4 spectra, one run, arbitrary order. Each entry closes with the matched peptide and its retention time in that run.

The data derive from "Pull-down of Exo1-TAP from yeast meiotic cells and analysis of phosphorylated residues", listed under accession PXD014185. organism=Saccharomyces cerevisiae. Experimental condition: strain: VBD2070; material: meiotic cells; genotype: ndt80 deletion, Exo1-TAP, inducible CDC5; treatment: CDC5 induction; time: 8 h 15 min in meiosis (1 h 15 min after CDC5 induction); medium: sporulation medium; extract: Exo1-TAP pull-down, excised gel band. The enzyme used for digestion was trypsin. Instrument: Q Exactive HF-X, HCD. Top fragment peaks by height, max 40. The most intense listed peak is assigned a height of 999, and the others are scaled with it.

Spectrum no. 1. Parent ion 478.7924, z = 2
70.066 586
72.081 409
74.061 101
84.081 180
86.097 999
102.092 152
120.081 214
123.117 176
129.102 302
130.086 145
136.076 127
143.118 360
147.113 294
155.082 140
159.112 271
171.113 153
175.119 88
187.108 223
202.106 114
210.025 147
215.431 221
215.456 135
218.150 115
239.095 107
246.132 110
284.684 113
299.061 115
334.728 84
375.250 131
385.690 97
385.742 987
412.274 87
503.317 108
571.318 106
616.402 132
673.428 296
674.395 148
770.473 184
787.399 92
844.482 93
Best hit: VSPGIATIAK
Match confidence: confident, 99%
Identified fragments:
  147.11 y(1)
  218.15 y(2)
  503.32 y(5)
  616.40 y(6)
  673.43 y(7)
  770.47 y(8)
  385.74 y(8)++
  187.11 b(2)
  129.10 y(1)-H2O
  130.09 y(1)-NH3
  159.11 a(2)
  143.12 GI-CO internal
  155.08 PG internal
  171.11 GI internal
  70.07 P immonium
  72.08 V immonium
  74.06 T immonium
  84.08 K-NH3 immonium
  86.10 L/I immonium
Elution time: 39.1 minutes

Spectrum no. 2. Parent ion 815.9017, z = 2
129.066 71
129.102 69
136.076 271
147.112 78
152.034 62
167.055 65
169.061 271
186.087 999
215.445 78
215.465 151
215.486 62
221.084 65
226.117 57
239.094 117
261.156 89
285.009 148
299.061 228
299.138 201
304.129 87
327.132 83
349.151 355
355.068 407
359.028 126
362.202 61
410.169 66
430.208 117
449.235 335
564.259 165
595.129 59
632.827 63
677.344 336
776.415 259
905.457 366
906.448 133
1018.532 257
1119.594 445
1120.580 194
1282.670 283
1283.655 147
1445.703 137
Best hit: GQYYTLEVLDSTNK
Match confidence: confident, 99%
Identified fragments:
  147.11 y(1)
  261.16 y(2)
  362.20 y(3)
  449.24 y(4)
  564.26 y(5)
  677.34 y(6)
  776.42 y(7)
  905.46 y(8)
  1018.53 y(9)
  1119.59 y(10)
  1282.67 y(11)
  1445.70 y(12)
  186.09 b(2)
  349.15 b(3)
  129.10 y(1)-H2O
  632.83 y(11)-H2O++
  169.06 b(2)-NH3
  299.14 YY-CO internal
  327.13 YY internal
  136.08 Y immonium
Elution time: 64.2 minutes

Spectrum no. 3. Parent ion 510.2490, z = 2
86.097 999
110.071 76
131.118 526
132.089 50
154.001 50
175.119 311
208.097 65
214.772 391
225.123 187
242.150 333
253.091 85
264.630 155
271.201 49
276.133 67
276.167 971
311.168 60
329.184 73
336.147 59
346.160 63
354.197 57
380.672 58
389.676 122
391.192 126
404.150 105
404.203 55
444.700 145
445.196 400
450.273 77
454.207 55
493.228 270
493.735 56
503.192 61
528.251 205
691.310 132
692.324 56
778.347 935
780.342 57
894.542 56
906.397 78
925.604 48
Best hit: LQSYHDTR
Match confidence: confident, 99%
Identified fragments:
  175.12 y(1)
  276.17 y(2)
  391.19 y(3)
  528.25 y(4)
  264.63 y(4)++
  691.31 y(5)
  346.16 y(5)++
  778.35 y(6)
  389.68 y(6)++
  906.40 y(7)
  242.15 b(2)
  329.18 b(3)
  380.67 y(6)-H2O++
  444.70 y(7)-H2O++
  445.20 y(7)-NH3++
  225.12 b(2)-NH3
  311.17 b(3)-H2O
  253.09 HD internal
  86.10 L/I immonium
  110.07 H immonium
Elution time: 17.4 minutes

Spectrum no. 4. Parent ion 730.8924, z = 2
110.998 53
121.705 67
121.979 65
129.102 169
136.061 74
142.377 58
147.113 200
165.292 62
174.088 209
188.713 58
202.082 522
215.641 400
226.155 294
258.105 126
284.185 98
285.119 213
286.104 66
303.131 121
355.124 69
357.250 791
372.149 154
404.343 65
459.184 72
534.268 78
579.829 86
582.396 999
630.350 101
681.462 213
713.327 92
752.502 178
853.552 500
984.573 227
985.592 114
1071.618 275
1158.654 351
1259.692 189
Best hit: NSTSSMTAVPKPLK
Match confidence: confident, 99%
Identified fragments:
  147.11 y(1)
  357.25 y(3)
  582.40 y(5)
  681.46 y(6)
  752.50 y(7)
  853.55 y(8)
  984.57 y(9)
  1071.62 y(10)
  1158.65 y(11)
  579.83 y(11)++
  1259.69 y(12)
  630.35 y(12)++
  202.08 b(2)
  303.13 b(3)
  129.10 y(1)-H2O
  285.12 b(3)-H2O
  286.10 b(3)-NH3
  372.15 b(4)-H2O
  459.18 b(5)-H2O
  174.09 a(2)
  226.16 PK internal
Elution time: 33.3 minutes